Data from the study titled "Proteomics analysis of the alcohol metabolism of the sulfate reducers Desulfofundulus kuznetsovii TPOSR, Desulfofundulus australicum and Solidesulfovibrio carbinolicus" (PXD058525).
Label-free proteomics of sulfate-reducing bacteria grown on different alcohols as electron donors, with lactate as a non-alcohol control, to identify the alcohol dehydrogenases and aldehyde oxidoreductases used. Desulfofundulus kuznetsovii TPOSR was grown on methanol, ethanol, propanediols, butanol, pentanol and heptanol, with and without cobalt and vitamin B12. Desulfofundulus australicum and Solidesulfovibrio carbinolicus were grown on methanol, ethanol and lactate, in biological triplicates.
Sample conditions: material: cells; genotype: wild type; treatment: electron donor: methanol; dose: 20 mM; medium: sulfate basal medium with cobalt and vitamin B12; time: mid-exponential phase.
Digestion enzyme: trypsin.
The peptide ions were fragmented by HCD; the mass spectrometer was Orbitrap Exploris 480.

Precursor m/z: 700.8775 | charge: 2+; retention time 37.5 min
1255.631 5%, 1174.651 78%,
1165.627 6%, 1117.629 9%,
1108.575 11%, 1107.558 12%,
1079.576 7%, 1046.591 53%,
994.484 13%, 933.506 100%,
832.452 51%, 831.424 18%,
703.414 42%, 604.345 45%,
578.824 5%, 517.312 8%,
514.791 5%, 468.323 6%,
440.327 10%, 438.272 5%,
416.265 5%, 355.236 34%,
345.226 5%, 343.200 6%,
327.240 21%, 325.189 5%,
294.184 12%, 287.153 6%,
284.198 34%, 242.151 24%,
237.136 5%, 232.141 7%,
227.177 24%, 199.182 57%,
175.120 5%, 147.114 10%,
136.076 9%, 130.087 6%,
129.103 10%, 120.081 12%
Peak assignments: 147.114 y1, 294.184 y2, 831.424 b7, 994.484 b8, 1107.558 b9, 129.103 y1-H2O, 130.087 y1-NH3, 1079.576 y9-H2O, 287.153 b2-NH3, 120.081 imm(F), 136.076 imm(Y)
First choice: FRPFAPDYLFK
Conf.: likely, 80%